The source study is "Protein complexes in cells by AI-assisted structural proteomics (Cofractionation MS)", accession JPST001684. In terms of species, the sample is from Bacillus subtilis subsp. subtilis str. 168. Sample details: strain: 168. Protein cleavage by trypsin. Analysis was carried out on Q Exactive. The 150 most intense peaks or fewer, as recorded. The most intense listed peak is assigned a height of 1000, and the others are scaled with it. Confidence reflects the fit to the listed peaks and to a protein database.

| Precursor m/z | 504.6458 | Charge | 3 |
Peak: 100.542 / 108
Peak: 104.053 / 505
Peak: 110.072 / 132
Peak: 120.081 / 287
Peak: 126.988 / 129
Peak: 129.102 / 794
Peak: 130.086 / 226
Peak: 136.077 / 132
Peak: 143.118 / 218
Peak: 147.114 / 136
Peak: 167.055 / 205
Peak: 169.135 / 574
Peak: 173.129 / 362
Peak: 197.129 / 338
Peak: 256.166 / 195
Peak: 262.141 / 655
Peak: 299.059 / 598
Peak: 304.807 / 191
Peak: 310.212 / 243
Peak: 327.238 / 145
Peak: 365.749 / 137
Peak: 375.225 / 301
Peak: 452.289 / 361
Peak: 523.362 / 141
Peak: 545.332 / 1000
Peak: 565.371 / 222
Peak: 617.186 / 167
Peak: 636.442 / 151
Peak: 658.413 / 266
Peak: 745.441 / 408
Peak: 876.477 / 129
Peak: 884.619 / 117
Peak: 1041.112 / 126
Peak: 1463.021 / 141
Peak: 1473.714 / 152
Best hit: VKVPVLMSIGLIDK, probability 0.99
Elemental formula: C70H126N16O18S; Theoretical neutral mass: 1510.9157 Da; Error: -0.1 ppm; Backbone bonds with an ion: 9 of 13; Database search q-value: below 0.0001; From protein: Cephalosporin-C deacetylase (cah, P94388); Protein's organism: Bacillus subtilis; Observed mass: 1510.916 Da
Labelled peaks: M immonium 104.053, y1-H2O 129.102, y1-NH3 130.086, y1 147.114, internal-VP-CO 169.135, internal-VP 197.129, y2 262.141, b3-NH3 310.212, b3 327.238, y3 375.225, b5 523.362, y5 545.332, b6 636.442, y6 658.413, y7 745.441, y8 876.477